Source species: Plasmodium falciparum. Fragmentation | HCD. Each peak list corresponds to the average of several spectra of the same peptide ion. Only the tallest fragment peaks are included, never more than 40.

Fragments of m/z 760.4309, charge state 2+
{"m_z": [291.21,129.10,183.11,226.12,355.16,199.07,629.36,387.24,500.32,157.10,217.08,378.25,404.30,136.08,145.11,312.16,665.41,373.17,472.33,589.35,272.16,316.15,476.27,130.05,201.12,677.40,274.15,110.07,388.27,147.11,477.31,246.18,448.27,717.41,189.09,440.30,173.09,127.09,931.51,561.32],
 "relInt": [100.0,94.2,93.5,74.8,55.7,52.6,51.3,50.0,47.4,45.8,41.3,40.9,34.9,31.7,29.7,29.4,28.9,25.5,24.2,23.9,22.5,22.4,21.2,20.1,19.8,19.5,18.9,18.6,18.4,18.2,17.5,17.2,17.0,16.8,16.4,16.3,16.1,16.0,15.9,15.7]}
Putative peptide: [+144.1021]-MSILHEFNIK[+144.1021], 0.99
Modifications: an iTRAQ 4-plex tag on the N-terminus and an iTRAQ 4-plex tag on K10
Calculated monoisotopic mass: 1518.8472 Da
Explained intensity: 22%
Peak assignments: 291.21 -> y1+ | 404.30 -> y2+ | 665.41 -> y4+ | 931.51 -> y6+ | 476.27 -> b3+ | 589.35 -> b4+ | 448.27 -> a3+ | 110.07 -> imm. H | 145.11 -> whole tag